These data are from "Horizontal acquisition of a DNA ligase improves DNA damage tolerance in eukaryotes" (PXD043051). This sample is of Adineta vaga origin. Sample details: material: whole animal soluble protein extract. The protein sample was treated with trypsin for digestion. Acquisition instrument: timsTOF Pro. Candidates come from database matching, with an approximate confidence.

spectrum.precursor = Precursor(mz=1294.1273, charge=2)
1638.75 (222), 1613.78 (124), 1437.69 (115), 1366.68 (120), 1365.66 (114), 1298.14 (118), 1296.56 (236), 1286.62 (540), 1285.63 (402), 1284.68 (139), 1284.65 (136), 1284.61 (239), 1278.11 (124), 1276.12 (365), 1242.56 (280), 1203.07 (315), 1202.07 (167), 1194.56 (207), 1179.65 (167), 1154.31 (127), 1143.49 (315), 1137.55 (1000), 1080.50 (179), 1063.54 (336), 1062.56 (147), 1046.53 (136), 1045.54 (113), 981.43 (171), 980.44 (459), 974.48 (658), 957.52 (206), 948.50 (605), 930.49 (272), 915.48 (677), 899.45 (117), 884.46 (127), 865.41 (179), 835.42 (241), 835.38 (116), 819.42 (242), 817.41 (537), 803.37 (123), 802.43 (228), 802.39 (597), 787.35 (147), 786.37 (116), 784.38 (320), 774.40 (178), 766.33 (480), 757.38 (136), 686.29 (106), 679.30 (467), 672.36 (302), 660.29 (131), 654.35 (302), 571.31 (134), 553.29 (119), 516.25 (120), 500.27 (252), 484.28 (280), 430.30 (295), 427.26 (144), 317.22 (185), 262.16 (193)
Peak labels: y3 317.22, b4 427.26, y4 430.30, b5 484.28, b6-H2O 553.29, b6 571.31, b7-H2O 654.35, b7 672.36, y7 802.43, b8-H2O 817.41, b8 835.42, y8-H2O 899.45, b9-H2O 930.49, b9 948.50, y9 974.48, b10-H2O 1045.54, b10 1063.54, y20²⁺ 1080.50, y10 1137.55, precursor-H2O²⁺ 1284.61, y12 1365.66, y15 1638.75
Candidate: AIELGSTYIDSADIYGDNEELIGK at M+1
Estimated confidence: highly likely, 90%
Mods: none
Formula: C113H176N26O43
Observed mass: 2586.240 Da (M+1 peak)